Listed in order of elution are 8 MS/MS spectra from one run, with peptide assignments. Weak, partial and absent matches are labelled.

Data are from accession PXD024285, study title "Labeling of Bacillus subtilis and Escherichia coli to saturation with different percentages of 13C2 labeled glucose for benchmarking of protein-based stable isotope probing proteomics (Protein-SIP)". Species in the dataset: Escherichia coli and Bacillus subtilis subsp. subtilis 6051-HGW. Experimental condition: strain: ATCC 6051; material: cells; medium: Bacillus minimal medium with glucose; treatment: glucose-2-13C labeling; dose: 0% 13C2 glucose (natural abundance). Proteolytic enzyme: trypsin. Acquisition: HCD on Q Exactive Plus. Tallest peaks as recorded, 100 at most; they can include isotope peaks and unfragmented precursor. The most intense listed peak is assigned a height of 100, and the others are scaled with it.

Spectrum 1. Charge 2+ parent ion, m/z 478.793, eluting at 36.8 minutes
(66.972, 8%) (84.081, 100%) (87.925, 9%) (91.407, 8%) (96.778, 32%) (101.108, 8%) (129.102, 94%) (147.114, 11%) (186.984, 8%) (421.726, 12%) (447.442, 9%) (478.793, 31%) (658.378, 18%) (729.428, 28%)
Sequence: KVAPELTAK - 90%
Molecular formula: C43H77N11O13; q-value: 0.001; From protein: Methionine-binding lipoprotein MetQ (metQ, O32167); Position in protein: 182-190
Assigned peaks: y1+ +K = 147.114 | y6+ = 658.378 | y7+ +A = 729.428 | y1-H2O+ = 129.102 | a1+ = 101.108 | parent++ = 478.793 | imm K-NH3 = 84.081

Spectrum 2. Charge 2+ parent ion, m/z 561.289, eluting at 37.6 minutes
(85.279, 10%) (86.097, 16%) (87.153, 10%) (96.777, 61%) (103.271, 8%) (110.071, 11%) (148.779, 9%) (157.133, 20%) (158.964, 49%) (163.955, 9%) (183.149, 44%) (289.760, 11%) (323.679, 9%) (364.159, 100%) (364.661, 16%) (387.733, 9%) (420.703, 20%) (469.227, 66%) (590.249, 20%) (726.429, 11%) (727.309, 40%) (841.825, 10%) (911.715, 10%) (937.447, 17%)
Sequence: AIPLHDENGR - 90%
Molecular formula: C47H76N16O16; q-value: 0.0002; From protein: Putative sensory transducer protein YfmS (yfmS, O06477); Position in protein: 95-104
Assigned peaks: y5+ = 590.249 | y6+ +H = 727.309 | y6++ = 364.159 | y7++ +L = 420.703 | y8+ +P = 937.447 | y8++ = 469.227 | a2+ = 157.133 | imm L/I = 86.097 | imm H = 110.071 | y6++ 13C = 364.661

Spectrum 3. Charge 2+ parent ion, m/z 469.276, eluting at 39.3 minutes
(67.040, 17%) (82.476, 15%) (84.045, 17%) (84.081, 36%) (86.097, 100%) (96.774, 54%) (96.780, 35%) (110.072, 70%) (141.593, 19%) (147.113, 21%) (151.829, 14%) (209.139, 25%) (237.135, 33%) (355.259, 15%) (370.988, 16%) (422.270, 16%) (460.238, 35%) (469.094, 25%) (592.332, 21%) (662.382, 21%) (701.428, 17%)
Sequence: HVIEIAQK - 80%
Assigned peaks: y1+ +K = 147.113 | y6+ = 701.428 | b2+ +HV = 237.135 | a2+ = 209.139 | imm E-H2O = 84.045 | imm K-NH3 = 84.081 | imm L/I = 86.097 | imm H = 110.072

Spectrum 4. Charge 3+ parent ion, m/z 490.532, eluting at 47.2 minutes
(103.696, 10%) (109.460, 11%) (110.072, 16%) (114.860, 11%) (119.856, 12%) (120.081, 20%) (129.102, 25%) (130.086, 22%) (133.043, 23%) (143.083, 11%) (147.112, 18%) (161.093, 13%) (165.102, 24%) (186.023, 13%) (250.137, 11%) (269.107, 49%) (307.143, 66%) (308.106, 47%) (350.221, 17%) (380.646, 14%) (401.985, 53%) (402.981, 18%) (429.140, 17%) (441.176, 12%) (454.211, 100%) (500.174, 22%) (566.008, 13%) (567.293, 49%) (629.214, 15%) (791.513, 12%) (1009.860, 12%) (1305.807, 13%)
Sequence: MHC[+57.0215]AENC[+57.0215]IFC[+57.0215]K - 99%
Molecular formula: C59H92N18O18S4; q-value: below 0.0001; From protein: Protein hit (hit, O07513); Position in protein: 1-11
Assigned peaks: y1+ +K = 147.112 | y2+ +C[+57.0215] = 307.143 | y3+ +F = 454.211 | y4+ +I = 567.293 | b2+ +MH = 269.107 | b3+ +C[+57.0215] = 429.140 | b4+ +A = 500.174 | b5+ +E = 629.214 | y1-H2O+ = 129.102 | y1-NH3+ = 130.086 | internal-FC[+57.0215] = 308.106 | imm H = 110.072 | imm F = 120.081 | imm C(cam) = 133.043

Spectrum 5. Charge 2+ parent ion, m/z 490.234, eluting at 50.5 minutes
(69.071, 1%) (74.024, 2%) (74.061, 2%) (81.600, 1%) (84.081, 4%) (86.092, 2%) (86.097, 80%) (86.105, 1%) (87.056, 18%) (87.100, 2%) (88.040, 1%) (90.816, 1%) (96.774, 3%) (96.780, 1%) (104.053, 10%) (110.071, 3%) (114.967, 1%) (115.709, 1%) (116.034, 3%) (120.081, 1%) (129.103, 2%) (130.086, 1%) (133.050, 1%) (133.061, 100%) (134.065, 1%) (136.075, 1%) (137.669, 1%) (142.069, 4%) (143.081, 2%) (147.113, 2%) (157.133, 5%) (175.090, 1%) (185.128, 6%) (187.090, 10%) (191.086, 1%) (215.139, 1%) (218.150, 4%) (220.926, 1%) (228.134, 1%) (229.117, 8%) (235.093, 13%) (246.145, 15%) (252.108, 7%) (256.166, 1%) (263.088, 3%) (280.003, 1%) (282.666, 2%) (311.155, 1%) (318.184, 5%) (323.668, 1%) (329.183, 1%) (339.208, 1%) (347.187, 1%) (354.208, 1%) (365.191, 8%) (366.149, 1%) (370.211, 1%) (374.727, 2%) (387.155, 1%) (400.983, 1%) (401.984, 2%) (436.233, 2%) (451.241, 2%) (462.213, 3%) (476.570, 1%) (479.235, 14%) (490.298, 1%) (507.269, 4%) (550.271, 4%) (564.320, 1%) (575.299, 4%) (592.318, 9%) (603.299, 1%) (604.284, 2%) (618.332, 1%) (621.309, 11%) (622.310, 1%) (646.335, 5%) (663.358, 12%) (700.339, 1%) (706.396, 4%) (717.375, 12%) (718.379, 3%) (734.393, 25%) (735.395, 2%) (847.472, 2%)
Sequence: MMAAIDEAK - 99%
Molecular formula: C40H70N10O14S2; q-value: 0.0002; From protein: Chorismate synthase (aroC, P31104); Position in protein: 202-210
Assigned peaks: y1+ +K = 147.113 | y2+ +A = 218.150 | y3+ +E = 347.187 | y4+ +D = 462.213 | y5+ +I = 575.299 | y6+ +A = 646.335 | y6++ = 323.668 | y7+ +A = 717.375 | b2+ +MM = 263.088 | y1-H2O+ = 129.103 | y1-NH3+ = 130.086 | y3-H2O+ = 329.183 | y7-NH3+ = 700.339 | b4-H2O+ = 387.155 | a2+ = 235.093 | internal-AAI = 256.166 | imm K-NH3 = 84.081 | imm L/I = 86.097 | imm D = 88.040 | imm M = 104.053 | imm L/I 13C = 87.100 | y7+ 13C = 718.379

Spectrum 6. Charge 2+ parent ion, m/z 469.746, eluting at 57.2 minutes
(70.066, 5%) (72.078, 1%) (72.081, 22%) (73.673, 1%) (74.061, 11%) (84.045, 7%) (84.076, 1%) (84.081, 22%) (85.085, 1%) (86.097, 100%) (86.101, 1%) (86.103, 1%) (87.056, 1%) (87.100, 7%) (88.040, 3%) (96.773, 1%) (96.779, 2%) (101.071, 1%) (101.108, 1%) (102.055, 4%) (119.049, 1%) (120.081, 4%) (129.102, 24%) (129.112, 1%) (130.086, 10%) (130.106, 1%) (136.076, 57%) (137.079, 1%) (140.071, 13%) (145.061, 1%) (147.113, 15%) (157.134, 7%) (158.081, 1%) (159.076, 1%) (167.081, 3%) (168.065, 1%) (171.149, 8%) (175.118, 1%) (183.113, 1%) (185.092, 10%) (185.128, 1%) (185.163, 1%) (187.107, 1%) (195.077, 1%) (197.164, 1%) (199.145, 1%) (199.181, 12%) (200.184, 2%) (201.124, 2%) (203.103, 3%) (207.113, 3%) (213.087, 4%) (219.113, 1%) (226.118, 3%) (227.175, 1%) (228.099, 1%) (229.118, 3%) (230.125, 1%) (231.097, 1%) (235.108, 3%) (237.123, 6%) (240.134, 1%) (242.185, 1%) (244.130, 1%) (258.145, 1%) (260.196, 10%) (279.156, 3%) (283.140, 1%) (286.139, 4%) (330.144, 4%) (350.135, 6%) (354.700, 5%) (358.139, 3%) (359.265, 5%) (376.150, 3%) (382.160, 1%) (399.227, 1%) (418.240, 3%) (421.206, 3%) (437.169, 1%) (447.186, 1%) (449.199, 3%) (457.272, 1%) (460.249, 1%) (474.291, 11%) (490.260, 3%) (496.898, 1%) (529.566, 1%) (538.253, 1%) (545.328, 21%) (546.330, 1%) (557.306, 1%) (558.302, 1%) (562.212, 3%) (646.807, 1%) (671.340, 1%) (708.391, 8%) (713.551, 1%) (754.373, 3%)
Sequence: ETYADVIK - 99%
Molecular formula: C42H67N9O15; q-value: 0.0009; From protein: Phosphoglycerate kinase (pgk, P40924); Position in protein: 301-308
Assigned peaks: y1+ +K = 147.113 | y2+ +I = 260.196 | y3+ +V = 359.265 | y4+ +D = 474.291 | y5+ +A = 545.328 | y6+ +Y = 708.391 | y6++ = 354.700 | b2+ +ET = 231.097 | y1-H2O+ = 129.102 | y1-NH3+ = 130.086 | y2-H2O+ = 242.185 | b2-H2O+ = 213.087 | b3-H2O+ = 376.150 | b4-H2O+ = 447.186 | b5-H2O+ = 562.212 | a1+ = 102.055 | a2+ = 203.103 | internal-YA-CO = 207.113 | internal-YA = 235.108 | internal-ADV = 286.139 | internal-YAD = 350.135 | internal-YADV = 449.199 | imm V = 72.081 | imm T = 74.061 | imm E-H2O = 84.045 | imm K-NH3 = 84.081 | imm L/I = 86.097 | imm D = 88.040 | imm K = 101.108 | imm Y = 136.076 | imm K-NH3 13C = 85.085 | y1-H2O+ 13C = 130.106 | imm Y 13C = 137.079 | y5+ 13C = 546.330

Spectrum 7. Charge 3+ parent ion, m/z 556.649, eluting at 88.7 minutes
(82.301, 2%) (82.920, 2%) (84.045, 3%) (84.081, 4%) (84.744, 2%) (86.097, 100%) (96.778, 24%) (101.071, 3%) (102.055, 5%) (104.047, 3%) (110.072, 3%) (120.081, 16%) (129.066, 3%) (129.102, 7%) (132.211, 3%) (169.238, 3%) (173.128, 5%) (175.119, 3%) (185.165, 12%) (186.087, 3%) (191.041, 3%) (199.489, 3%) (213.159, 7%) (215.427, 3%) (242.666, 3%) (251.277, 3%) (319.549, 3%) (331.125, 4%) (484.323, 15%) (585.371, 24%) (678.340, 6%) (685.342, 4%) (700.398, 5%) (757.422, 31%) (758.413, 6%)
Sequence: IVANTADLIGDTPLVR - 90%
Molecular formula: C73H126N20O24; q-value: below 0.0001; From protein: Probable cysteine synthase (ytkP, O34476); Position in protein: 4-19
Assigned peaks: y1+ +R = 175.119 | y4+ +PLV = 484.323 | y4++ = 242.666 | y5+ +T = 585.371 | y6+ +D = 700.398 | y7+ +G = 757.422 | b2+ +IV = 213.159 | b7+ = 685.342 | a2+ = 185.165 | internal-AN = 186.087 | imm L/I = 86.097

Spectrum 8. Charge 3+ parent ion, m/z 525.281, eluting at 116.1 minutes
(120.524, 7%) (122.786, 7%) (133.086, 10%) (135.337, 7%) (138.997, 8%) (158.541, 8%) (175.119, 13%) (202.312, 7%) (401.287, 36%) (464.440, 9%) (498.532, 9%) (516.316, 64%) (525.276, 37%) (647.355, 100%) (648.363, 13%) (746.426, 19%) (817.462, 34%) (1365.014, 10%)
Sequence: IDLSQAEAVMDLIR - 90%
Molecular formula: C67H116N18O23S; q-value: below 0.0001; From protein: tRNA modification GTPase MnmE (mnmE, P25811); Position in protein: 125-138
Assigned peaks: y1+ +R = 175.119 | y3+ +LI = 401.287 | y4+ +D = 516.316 | y5+ +M = 647.355 | y6+ +V = 746.426 | y7+ +A = 817.462 | y5+ 13C = 648.363